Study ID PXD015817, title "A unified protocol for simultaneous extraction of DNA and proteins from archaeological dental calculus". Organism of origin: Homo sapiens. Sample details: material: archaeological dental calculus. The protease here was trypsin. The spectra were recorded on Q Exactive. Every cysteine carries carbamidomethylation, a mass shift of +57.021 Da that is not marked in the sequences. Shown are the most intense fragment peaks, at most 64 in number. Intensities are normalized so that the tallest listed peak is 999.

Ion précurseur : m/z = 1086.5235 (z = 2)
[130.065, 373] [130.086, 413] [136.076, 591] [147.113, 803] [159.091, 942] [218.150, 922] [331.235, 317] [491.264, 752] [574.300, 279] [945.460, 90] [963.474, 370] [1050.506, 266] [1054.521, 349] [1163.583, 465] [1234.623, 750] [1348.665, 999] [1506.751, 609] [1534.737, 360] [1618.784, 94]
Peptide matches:
#1 LGMDGYRGISLANWM(ox)CLAK (prob. 99%)
PTMs: oxidation on M15
Calculated mass: 2171.0326 Da
Backbone bonds with an ion: 10 of 18
Protein match: Lysozyme C (LYZ, P61626)
Protein positions: 33-51
Organism: Homo sapiens
Observed mass: 2171.032 Da
Assignments: 130.086 y1-NH3 | 136.076 immonium Y | 147.113 y1 | 159.091 immonium W | 218.150 y2 | 331.235 y3 | 491.264 y4 | 574.300 y5-CH4SO | 945.460 b9-H2O | 963.474 b9 | 1050.506 b10 | 1054.521 parent-CH4SO++ | 1163.583 b11 | 1234.623 b12 | 1348.665 b13 | 1506.751 a14 | 1534.737 b14